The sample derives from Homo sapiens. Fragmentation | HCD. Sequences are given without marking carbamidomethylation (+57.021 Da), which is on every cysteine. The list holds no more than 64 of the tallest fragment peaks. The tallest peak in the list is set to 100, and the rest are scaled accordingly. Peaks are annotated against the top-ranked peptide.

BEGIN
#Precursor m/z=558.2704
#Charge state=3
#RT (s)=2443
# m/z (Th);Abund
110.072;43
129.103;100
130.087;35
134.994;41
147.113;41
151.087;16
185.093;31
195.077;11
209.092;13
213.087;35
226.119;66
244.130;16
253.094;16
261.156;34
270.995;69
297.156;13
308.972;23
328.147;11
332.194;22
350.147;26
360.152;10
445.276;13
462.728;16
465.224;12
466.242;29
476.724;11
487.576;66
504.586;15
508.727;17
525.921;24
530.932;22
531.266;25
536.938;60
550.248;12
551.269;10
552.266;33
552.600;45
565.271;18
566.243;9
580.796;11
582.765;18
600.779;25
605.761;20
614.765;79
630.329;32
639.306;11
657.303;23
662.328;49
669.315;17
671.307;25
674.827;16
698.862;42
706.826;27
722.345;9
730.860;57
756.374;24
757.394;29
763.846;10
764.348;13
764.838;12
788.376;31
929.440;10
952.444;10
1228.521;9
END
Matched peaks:
m/z 147.113: y1 +K
m/z 261.156: y2 +N
m/z 332.194: y3 +A
m/z 445.276: y4 +I
m/z 580.796: y9++
m/z 662.328: y10++ +Y
m/z 730.860: y11++ +H
m/z 487.576: y11+++
m/z 788.376: y12++ +D
m/z 525.921: y12+++
m/z 213.087: b2 +PD
m/z 350.147: b3 +H
m/z 669.315: b5 +YR
m/z 952.444: b7 +PW
m/z 476.724: b7++
m/z 550.248: b8++ +M(ox)
m/z 1228.521: b9 +E
m/z 614.765: b9++
m/z 671.307: b10++ +I
m/z 706.826: b11++ +A
m/z 763.846: b12++ +N
m/z 129.103: y1-H2O
m/z 130.087: y1-NH3
m/z 244.130: y2-NH3
m/z 630.329: y10-CH4SO++
m/z 698.862: y11-CH4SO++
m/z 722.345: y11-NH3++
m/z 756.374: y12-CH4SO++
m/z 195.077: b2-H2O
m/z 605.761: b9-H2O++
m/z 185.093: a2
m/z 536.938: p-CH4SO+++
m/z 552.266: p-H2O+++
m/z 253.094: int DH
m/z 110.072: H immonium
m/z 552.600: p-H2O+++ isotope
m/z 764.348: b12++ isotope
Proposed sequence: PDHYRPWM(ox)EIANK
Confidence: 99%
Lower-ranked matches: none in contention
Modified residues: oxidation on M8
Calculated monoisotopic mass: 1671.7828 Da
Mass error: +3.9 ppm
Explained intensity: 66%
Protein: Indoleamine 2,3-dioxygenase 2 (IDO2, Q6ZQW0)
Protein's organism: Homo sapiens
Observed mass: 1671.789 Da